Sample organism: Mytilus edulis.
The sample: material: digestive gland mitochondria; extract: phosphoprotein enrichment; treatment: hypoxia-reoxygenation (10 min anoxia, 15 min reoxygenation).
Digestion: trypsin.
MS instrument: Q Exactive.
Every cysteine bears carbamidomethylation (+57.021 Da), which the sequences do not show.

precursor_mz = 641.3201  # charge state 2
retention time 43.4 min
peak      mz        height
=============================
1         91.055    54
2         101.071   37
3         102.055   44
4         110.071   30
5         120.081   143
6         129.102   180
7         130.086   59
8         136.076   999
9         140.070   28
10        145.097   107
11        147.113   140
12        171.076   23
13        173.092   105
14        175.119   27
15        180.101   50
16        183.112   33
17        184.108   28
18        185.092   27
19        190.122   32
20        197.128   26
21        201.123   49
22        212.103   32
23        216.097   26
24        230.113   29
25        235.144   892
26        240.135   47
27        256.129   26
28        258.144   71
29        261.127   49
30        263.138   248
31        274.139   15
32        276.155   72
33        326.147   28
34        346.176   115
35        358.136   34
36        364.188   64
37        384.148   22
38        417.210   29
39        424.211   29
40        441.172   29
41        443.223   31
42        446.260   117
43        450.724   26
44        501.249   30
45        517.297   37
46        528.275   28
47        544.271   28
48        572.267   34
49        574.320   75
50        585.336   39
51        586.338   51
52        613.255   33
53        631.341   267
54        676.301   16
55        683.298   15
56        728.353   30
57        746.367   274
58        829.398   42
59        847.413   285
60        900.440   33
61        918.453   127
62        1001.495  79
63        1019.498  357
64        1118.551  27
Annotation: 147.113 [y1 +K], 276.155 [y2 +E], 446.260 [y4 +GI], 517.297 [y5 +A], 574.320 [y6 +G], 631.341 [y7 +G], 746.367 [y8 +N[Deamidated]], 847.413 [y9 +T], 424.211 [y9++], 918.453 [y10 +A], 1019.498 [y11 +T], 263.138 [b2 +YV], 364.188 [b3 +T], 129.102 [y1-H2O], 130.086 [y1-NH3], 258.144 [y2-H2O], 728.353 [y8-H2O], 829.398 [y9-H2O], 900.440 [y10-H2O], 450.724 [y10-H2O++], 1001.495 [y11-H2O], 501.249 [y11-H2O++], 346.176 [b3-H2O], 417.210 [b4-H2O], 235.144 [a2], 145.097 [internal TA-CO], 173.092 [internal TA], 183.112 [internal VT-H2O], 201.123 [internal VT], 256.129 [internal TAT-H2O], 274.139 [internal TAT], 102.055 [imm E], 136.076 [imm Y]
Candidate: YVTATN[Deamidated]GGAGIEK (99%)
Monoisotopic mass: 1280.6248 Da
Precursor error: +0.6 ppm
Share of listed intensity explained: 82%
Species: Mytilus edulis